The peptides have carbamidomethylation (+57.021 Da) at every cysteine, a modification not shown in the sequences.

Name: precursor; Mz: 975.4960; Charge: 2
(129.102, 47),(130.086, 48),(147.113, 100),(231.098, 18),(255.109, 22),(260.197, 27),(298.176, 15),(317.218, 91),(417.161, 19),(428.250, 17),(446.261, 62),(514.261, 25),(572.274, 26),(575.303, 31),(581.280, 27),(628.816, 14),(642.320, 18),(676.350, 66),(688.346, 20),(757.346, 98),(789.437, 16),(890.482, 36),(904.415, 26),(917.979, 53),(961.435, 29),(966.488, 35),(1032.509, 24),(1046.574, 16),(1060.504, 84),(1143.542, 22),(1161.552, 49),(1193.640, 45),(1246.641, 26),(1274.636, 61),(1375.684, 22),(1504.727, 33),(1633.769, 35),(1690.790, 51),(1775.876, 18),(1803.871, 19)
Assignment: DRIEQDFGVTITEEGIK (prob. 0.99)
PTMs: none
Chemical formula: C84H136N22O31
Mass error: +1.7 ppm
Share of listed intensity explained: 99%
Cleavages seen: 14 of 16
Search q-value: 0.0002
Neutral mass: 1948.977 Da
What each peak is:
129.102,y1-H2O
130.086,y1-NH3
147.113,y1
231.098,int. TE
255.109,b2-NH3
260.197,y2
317.218,y3
417.161,int. TEEG
428.250,y4-H2O
446.261,y4
514.261,b4
572.274,b10-H2O^2
575.303,y5
581.280,b10^2
628.816,b11-H2O^2
642.320,b5
676.350,y6
688.346,b12^2
757.346,b6
789.437,y7
890.482,y8
904.415,b7
917.979,y16^2
961.435,b8
966.488,precursor-H2O^2
1032.509,a9
1046.574,y10
1060.504,b9
1143.542,b10-H2O
1161.552,b10
1193.640,y11
1246.641,a11
1274.636,b11
1375.684,b12
1504.727,b13
1633.769,b14
1690.790,b15
1775.876,a16
1803.871,b16

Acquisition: Protease: trypsin. Which instrument and fragmentation? Orbitrap Exploris 480 and HCD.